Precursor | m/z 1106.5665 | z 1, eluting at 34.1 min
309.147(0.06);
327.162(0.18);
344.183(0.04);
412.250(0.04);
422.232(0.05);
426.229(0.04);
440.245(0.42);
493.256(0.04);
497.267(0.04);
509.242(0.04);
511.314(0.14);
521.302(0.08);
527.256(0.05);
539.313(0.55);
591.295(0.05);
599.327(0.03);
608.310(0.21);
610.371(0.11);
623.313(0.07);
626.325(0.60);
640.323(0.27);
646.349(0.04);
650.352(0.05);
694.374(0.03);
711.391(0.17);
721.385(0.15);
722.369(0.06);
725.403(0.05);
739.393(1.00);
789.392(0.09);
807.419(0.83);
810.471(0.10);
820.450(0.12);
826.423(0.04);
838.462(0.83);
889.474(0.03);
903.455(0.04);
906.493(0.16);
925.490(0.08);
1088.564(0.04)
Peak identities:
  327.162 int(PTQ)
  426.229 int(VPTQ)
  440.245 int(PTQL)
  539.313 int(PTQLV)
  711.391 a7
  721.385 b7-18
  722.369 b7-17
  739.393 b7
  807.419 y7
  810.471 a8
  820.450 b8-18
  838.462 b8
  906.493 y8
  925.490 b9
  1088.564 precursor-18
Call: AEVPTQLVSY, 0.99
Calculated monoisotopic mass: 1105.5655 Da; Error: -5.7 ppm; Intensity explained: 67%; Cleavages seen: 5 of 9; Protein's organism: Homo sapiens; Precursor neutral mass: 1105.559 Da; Order not fixed by the main ion series: A1-E2, P4-L7

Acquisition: The specimen is from Homo sapiens. The study maps the HLA class I immunopeptidome of mesothelioma to find candidate vaccine antigens such as cancer-testis antigens, endogenous retrovirus peptides and modified peptides. This deposit holds four pleural effusion cell samples, one per patient with epithelioid mesothelioma, each analysed once; there is no control group. The samples were not digested with a protease. Measured on Bruker Daltonics timsTOF series.